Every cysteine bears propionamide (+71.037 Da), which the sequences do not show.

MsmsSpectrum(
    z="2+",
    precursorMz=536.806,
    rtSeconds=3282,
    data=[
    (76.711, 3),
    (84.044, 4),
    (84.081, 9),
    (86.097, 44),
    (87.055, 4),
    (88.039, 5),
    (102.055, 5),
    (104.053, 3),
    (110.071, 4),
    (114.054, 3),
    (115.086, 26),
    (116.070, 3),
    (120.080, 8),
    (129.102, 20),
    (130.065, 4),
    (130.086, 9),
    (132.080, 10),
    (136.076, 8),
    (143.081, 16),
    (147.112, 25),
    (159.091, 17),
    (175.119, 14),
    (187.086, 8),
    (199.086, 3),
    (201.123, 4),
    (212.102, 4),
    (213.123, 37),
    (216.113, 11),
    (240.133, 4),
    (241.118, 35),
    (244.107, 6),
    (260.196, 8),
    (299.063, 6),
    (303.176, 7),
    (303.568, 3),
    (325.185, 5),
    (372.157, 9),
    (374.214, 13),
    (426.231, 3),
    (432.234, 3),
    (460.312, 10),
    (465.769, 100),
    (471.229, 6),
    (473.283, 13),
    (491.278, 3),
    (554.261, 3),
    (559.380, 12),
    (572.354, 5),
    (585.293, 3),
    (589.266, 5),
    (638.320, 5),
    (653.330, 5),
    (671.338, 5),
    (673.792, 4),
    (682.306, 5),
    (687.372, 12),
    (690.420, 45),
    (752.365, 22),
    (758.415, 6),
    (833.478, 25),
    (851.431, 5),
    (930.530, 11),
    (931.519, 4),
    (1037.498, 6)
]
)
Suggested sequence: AAPE[Methyl]MVSLLK - 90%
Mods: methylation on E4 | Formula: C48H85N11O14S | Calculated mass: 1071.5998 Da | Intensity explained: 63% | Bonds covered: 7 of 9 | Order not shown by the fragments: S7-L8
Annotation: 465.769 (y8++); 690.420 (y6); 86.097 (imm L/I); 213.123 (internal PE[Methyl]-CO); 241.118 (internal PE[Methyl]); 115.086 (a2); 147.112 (y1); 833.478 (y7); 129.102 (y1-H2O); 143.081 (b2); 559.380 (y5); 930.530 (y8); 460.312 (y4); 130.086 (y1-NH3); 84.081 (imm K-NH3); 372.157 (internal PE[Methyl]M); 260.196 (y2); 471.229 (internal PE[Methyl]MV); 671.338 (internal PE[Methyl]MVSL); 201.123 (internal SL); 240.133 (b3); 104.053 (imm M)

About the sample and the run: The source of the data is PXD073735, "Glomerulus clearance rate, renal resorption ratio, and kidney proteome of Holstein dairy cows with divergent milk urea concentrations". The sample comes from Bos taurus. Sample details: strain: German Holstein; material: kidney cortex and medulla; medium: total mixed ration, 15% crude protein. The proteins underwent trypsin digestion. The instrument in this experiment was Q Exactive HF.